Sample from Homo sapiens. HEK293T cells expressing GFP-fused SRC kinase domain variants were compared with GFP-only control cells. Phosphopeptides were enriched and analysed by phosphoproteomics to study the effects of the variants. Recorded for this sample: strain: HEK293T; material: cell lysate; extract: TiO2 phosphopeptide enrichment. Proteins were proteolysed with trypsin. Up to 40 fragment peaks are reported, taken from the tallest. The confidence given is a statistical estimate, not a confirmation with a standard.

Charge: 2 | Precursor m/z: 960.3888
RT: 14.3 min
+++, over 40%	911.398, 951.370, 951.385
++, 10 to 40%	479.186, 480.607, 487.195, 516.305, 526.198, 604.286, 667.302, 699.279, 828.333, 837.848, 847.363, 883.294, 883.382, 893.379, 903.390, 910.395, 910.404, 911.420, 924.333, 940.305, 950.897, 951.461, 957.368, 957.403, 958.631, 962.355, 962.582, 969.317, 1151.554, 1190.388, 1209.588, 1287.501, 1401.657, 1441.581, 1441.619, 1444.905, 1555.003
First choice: EHPDPGSKDPEEDY(ph)PK
Estimated probability: 90%
Formula: C79H115N20O34P
Monoisotopic mass: 1918.7622 Da
Bond coverage: 4 of 15
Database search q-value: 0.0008
Assigned peaks: b4 479.186, y3 487.195, precursor-H3PO4(2+) 911.398, precursor-H2O(2+) 951.385, y7 957.368, y10 1287.501, y12 1441.581